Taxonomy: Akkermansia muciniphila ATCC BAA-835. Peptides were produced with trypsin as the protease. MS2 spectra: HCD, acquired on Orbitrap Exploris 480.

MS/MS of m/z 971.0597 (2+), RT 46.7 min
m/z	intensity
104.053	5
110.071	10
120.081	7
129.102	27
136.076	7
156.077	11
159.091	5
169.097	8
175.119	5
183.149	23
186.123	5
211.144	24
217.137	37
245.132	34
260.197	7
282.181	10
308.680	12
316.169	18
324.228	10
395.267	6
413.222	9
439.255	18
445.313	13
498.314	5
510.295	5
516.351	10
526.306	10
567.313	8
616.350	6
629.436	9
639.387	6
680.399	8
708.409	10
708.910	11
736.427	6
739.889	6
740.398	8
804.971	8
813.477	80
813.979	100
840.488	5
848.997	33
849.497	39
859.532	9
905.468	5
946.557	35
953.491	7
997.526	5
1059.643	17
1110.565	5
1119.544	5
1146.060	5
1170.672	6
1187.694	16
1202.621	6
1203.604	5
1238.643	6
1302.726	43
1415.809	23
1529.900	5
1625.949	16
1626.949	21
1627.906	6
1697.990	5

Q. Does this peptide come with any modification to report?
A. No, none.

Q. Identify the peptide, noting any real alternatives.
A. MIAPIIDQLSTELAGKIK
Match probability: 99%
Not ruled out: -

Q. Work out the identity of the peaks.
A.
| m/z | ion |
|---|---|
| 104.053 | imm M |
| 129.102 | y1-H2O |
| 169.097 | int. AP |
| 183.149 | int. PI-CO |
| 186.123 | int. GK |
| 211.144 | int. PI |
| 217.137 | a2 |
| 245.132 | b2 |
| 260.197 | y2 |
| 282.181 | int. IAP |
| 316.169 | b3 |
| 324.228 | int. PII |
| 395.267 | int. IAPI |
| 413.222 | b4 |
| 439.255 | int. PIID |
| 445.313 | y4 |
| 498.314 | a5 |
| 516.351 | y5 |
| 526.306 | b5 |
| 567.313 | int. PIIDQ |
| 629.436 | y6 |
| 639.387 | b6 |
| 680.399 | int. PIIDQL |
| 708.409 | y13²⁺ |
| 708.910 | y13²⁺ isotope |
| 804.971 | y15-NH3²⁺ |
| 813.477 | y15²⁺ |
| 813.979 | y15²⁺ isotope |
| 840.488 | y16-NH3²⁺ |
| 848.997 | y16²⁺ |
| 849.497 | y16²⁺ isotope |
| 859.532 | y8 |
| 946.557 | y9 |
| 1059.643 | y10 |
| 1170.672 | y11-NH3 |
| 1187.694 | y11 |
| 1302.726 | y12 |
| 1415.809 | y13 |
| 1625.949 | y15 |
| 1626.949 | y15 isotope |

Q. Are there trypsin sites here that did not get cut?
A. 1; cleavage was missed after K16.

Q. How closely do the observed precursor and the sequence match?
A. From the calculated m/z, 971.0581, an error of +1.7 ppm follows.

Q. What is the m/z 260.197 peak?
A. Assignment for m/z 260.197: y2, i.e. the last 2 residues (IK), charge 1+.